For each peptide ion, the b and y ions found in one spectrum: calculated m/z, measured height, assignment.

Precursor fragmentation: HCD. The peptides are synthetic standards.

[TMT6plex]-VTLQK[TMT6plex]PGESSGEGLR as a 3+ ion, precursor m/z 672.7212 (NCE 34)
[175.119, 45] (y1)
[288.203, 1] (y2)
[329.239, 39] (b1)
[345.224, 44] (y3)
[430.286, 15] (b2)
[494.738, 3] (y10^2)
[514.847, 100] (b5^2)
[531.289, 3] (y5)
[543.370, 10] (b3)
[591.884, 4] (b7^2)
[618.321, 4] (y6)
[656.405, 25] (b8^2)
[671.429, 13] (b4)
[699.922, 7] (b9^2)
[705.353, 16] (y7)
[737.397, 9] (y12^2)
[743.438, 5] (b10^2)
[771.948, 7] (b11^2)
[793.939, 9] (y13^2)
[834.395, 2] (y8)
[836.470, 25] (b12^2)
[844.462, 31] (y14^2)
[864.980, 23] (b13^2)
[891.417, 4] (y9)
[921.522, 16] (b14^2)
[988.469, 34] (y10)
[1028.687, 2] (b5)
[1345.727, 1] (y11)

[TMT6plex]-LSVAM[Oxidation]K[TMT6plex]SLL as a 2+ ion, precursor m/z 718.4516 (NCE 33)
[343.254, 86] (b1)
[430.286, 40] (b2)
[503.812, 6] (y7^2)
[529.355, 42] (b3)
[552.846, 24] (b6^2)
[596.362, 54] (b7^2)
[600.392, 32] (b4)
[652.904, 100] (b8^2)
[689.476, 19] (y4)
[747.427, 5] (b5)
[836.511, 9] (y5)
[907.548, 16] (y6)
[1006.617, 11] (y7)
[1093.649, 26] (y8)

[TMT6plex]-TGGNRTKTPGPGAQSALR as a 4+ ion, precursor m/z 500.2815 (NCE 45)
[175.119, 100] (y1)
[288.203, 26] (y2)
[331.218, 8] (b1)
[359.240, 28] (y3)
[446.272, 85] (y4)
[472.777, 23] (b7^2)
[523.301, 22] (b8^2)
[574.331, 40] (y5)
[600.338, 52] (b10^2)
[645.368, 19] (y6)
[648.865, 10] (b11^2)
[677.375, 29] (b12^2)
[702.389, 43] (y7)